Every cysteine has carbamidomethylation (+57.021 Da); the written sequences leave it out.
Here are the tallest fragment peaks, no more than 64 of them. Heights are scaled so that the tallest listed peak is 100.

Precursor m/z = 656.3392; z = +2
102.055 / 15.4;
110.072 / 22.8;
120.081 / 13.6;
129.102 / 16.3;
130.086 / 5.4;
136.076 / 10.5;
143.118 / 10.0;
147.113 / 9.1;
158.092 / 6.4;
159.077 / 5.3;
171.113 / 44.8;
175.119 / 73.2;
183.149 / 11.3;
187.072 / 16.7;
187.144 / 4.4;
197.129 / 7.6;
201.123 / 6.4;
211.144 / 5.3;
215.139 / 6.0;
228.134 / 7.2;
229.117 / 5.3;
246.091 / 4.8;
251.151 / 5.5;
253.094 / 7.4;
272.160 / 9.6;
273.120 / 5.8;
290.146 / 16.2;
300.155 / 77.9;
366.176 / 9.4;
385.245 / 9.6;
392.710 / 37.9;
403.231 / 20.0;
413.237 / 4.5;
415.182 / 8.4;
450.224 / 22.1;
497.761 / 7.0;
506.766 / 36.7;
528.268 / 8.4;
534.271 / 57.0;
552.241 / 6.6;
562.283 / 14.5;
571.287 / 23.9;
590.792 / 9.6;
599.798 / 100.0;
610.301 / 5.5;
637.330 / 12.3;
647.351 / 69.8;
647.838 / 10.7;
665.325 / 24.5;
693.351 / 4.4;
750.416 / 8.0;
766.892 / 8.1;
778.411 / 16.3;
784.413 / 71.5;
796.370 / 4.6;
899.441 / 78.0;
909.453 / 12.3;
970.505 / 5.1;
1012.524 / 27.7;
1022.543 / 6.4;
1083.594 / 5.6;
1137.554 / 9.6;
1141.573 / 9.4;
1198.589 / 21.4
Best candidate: IGEIDHLMIDR [secure, 99%]
Formula: C56H94N16O18S; Theoretical neutral mass: 1310.6653 Da; Precursor mass error: -1.1 ppm; Cleavages seen: 10 of 10; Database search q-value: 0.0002; Precursor neutral mass: 1310.664 Da; Residues whose order the peaks leave open: none
Assigned peaks:
102.055 / 15.4 immonium E;
110.072 / 22.8 immonium H;
120.081 / 13.6 ?;
129.102 / 16.3 ?;
130.086 / 5.4 ?;
136.076 / 10.5 ?;
143.118 / 10.0 a2;
147.113 / 9.1 ?;
158.092 / 6.4 y1-NH3;
159.077 / 5.3 int(GE-CO);
171.113 / 44.8 b2;
175.119 / 73.2 y1;
183.149 / 11.3 ?;
187.072 / 16.7 int(GE);
187.144 / 4.4 ?;
197.129 / 7.6 ?;
201.123 / 6.4 int(ID-CO);
211.144 / 5.3 ?;
215.139 / 6.0 ?;
228.134 / 7.2 ?;
229.117 / 5.3 int(ID);
246.091 / 4.8 ?;
251.151 / 5.5 int(HL);
253.094 / 7.4 int(DH);
272.160 / 9.6 a3;
273.120 / 5.8 y2-NH3;
290.146 / 16.2 y2;
300.155 / 77.9 b3;
366.176 / 9.4 int(IDH);
385.245 / 9.6 a4;
392.710 / 37.9 y6²⁺;
403.231 / 20.0 y3;
413.237 / 4.5 b4;
415.182 / 8.4 int(GEID);
450.224 / 22.1 y7²⁺;
497.761 / 7.0 y8-H2O²⁺;
506.766 / 36.7 y8²⁺;
528.268 / 8.4 b5;
534.271 / 57.0 y4;
552.241 / 6.6 ?;
562.283 / 14.5 y9-H2O²⁺;
571.287 / 23.9 y9²⁺;
590.792 / 9.6 y10-H2O²⁺;
599.798 / 100.0 y10²⁺;
610.301 / 5.5 ?;
637.330 / 12.3 a6;
647.351 / 69.8 y5;
647.838 / 10.7 ?;
665.325 / 24.5 b6;
693.351 / 4.4 ?;
750.416 / 8.0 a7;
766.892 / 8.1 ?;
778.411 / 16.3 b7;
784.413 / 71.5 y6;
796.370 / 4.6 ?;
899.441 / 78.0 y7;
909.453 / 12.3 b8;
970.505 / 5.1 ?;
1012.524 / 27.7 y8;
1022.543 / 6.4 b9;
1083.594 / 5.6 ?;
1137.554 / 9.6 b10;
1141.573 / 9.4 y9;
1198.589 / 21.4 y10

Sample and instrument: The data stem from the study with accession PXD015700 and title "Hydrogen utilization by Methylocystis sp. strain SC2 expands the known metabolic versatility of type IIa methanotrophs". The sample was prepared from Methylocystis hydrogenophila. enzyme=trypsin. Recorded on Q Exactive.